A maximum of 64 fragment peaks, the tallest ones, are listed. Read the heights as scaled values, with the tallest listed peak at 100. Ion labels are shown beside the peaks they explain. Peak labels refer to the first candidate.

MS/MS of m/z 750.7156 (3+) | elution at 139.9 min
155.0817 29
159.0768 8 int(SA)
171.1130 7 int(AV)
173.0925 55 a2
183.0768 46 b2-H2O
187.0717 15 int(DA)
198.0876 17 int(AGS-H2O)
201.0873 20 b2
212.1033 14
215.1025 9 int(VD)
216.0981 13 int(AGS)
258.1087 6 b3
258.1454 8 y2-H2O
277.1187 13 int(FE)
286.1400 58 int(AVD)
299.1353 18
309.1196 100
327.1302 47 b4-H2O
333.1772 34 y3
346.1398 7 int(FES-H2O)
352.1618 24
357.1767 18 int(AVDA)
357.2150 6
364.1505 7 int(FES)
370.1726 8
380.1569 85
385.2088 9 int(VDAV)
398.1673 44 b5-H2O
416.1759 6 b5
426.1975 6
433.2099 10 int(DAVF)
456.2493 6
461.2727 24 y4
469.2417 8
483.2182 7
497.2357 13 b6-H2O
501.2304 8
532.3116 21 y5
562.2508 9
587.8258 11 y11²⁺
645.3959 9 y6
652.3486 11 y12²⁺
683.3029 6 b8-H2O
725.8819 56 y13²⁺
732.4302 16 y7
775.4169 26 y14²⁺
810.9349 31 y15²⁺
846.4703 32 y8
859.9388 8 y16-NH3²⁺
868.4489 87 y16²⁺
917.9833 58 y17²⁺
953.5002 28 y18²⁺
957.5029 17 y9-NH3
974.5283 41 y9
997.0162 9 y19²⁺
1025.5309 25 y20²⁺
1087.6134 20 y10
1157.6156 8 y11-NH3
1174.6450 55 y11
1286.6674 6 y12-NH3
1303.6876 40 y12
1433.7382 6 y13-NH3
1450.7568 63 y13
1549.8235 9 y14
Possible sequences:
1) EAGSAVDAVFESIQNSLAKGEK 99%
Chemical formula: C96H156N26O36
Theoretical neutral mass: 2249.1176 Da
Share of listed intensity explained: 78%
Species: Staphylococcus aureus

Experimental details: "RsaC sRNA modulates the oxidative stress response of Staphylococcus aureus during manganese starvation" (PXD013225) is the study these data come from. Species of origin: Staphylococcus aureus. Conditions of this sample: material: cytoplasmic proteins; method: label-free nanoLC-MS/MS. Enzyme used for proteolysis: trypsin.